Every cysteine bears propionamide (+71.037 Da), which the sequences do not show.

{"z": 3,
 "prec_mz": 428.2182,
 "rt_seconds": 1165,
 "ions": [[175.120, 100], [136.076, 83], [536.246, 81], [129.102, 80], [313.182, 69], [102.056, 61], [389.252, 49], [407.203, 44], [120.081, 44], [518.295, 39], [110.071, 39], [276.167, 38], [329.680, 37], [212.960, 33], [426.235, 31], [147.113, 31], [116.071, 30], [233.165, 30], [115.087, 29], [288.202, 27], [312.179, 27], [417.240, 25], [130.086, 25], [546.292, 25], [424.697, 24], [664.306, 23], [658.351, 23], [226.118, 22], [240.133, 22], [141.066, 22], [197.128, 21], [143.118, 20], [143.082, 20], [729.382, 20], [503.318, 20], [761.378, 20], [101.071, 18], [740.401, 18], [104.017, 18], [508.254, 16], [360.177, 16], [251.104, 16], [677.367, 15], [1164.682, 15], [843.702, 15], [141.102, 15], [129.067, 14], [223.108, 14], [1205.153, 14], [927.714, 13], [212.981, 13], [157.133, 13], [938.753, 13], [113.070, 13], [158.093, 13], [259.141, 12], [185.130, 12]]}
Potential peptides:
  RSYEAGTEITR (99%)
Mods: none | Calculated mass: 1281.6313 Da | Mass error: +1.1 ppm | Matched intensity: 39% | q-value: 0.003 | Taxon: Bos taurus | Neutral mass: 1281.633 Da | Stretches of unproven order: R1-Y3, A5-G6
Interpreted peaks:
175.120	y1
276.167	y2
389.252	y3
518.295	y4
407.203	b3
536.246	b4
664.306	b6
158.093	y1-NH3
259.141	y2-NH3
658.351	y6-H2O
329.680	y6-H2O++
729.382	y7-H2O
508.254	a4
102.056	imm E
136.076	imm Y

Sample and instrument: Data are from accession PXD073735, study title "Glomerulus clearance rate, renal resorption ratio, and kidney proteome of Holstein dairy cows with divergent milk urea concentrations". Species: Bos taurus. Experimental condition: strain: German Holstein; material: kidney cortex and medulla; medium: total mixed ration, 15% crude protein. Enzymatic digestion was performed using trypsin. MS used: Q Exactive HF.